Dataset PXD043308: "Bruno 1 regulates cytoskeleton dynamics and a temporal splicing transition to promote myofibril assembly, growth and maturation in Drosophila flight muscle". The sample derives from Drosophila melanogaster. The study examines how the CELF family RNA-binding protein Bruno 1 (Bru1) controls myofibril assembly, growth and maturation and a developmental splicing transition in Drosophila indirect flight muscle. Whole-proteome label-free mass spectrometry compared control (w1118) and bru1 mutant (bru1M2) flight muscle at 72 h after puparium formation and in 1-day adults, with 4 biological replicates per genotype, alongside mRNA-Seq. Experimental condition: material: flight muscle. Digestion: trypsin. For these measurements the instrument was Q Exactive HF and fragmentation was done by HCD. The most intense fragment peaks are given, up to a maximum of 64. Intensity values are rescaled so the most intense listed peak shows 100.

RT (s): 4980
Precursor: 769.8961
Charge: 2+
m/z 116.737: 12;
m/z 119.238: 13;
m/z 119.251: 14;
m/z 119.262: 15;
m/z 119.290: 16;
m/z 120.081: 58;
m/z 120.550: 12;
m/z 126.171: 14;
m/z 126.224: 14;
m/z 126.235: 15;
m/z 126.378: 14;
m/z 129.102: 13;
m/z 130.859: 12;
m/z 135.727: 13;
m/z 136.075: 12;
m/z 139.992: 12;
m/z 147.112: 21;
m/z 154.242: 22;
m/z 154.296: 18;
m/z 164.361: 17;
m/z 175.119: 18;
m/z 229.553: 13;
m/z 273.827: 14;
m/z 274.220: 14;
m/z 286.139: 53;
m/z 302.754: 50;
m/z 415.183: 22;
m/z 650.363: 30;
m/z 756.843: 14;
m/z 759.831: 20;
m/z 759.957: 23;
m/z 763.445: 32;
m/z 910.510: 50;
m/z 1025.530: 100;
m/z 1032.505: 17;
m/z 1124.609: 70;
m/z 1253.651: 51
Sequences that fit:
1. DGIEVDFINTFLR | 0.99
PTMs: none
Molecular formula: C70H107N17O22
Theoretical neutral mass: 1537.7777 Da
Mass error: -0.0 ppm
Intensity explained: 41%
Precursor neutral mass: 1537.778 Da
Order not fixed by the main ion series: D1-I3, V5-D6, N9-L12
Peak assignments:
ion	m/z
y1	175.119
y5	650.363
y6	763.445
y7	910.510
y9	1124.609
y10	1253.651
b3	286.139
b4	415.183
imm(F)	120.081